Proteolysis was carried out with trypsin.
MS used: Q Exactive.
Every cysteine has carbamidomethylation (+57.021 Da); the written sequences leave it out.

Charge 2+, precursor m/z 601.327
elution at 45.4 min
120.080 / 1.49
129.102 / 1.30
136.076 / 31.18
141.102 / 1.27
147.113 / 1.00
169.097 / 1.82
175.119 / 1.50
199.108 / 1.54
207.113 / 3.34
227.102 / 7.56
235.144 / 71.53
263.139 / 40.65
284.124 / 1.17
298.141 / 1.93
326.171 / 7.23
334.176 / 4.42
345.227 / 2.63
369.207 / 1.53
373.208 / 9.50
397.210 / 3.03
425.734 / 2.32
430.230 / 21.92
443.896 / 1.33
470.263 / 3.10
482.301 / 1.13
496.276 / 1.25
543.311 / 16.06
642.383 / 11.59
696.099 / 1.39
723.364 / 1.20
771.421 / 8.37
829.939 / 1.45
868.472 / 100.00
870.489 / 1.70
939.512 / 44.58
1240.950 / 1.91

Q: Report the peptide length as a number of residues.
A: 11 residues in total.

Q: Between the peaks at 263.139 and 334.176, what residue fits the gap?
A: Gap of 71.037 observed, consistent with residue mass 71.037 for alanine (A).

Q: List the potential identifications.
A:
- YVAPEVLGPEK - confident, 99%

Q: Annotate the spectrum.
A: 129.10: y_1-H2O, 136.08: imm(Y), 141.10: AP-CO internal, 147.11: y_1, 169.10: AP internal, 199.11: PE-CO internal, 227.10: PE internal, 235.14: a_2, 263.14: b_2, 284.12: GPE internal, 298.14: APE internal, 326.17: PEV internal, 334.18: b_3, 373.21: y_3, 397.21: VAPE internal, 425.73: y_8-H2O^2, 430.23: y_4, 470.26: y_9^2, 496.28: PEVLG internal, 543.31: y_5, 642.38: y_6, 771.42: y_7, 868.47: y_8, 939.51: y_9

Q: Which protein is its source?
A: MAP kinase-activated protein kinase 2 (MAPKAPK2, P49137, Homo sapiens), residues 229 to 239; the same sequence is also encoded elsewhere (other genes: 3).

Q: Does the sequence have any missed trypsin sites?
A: No.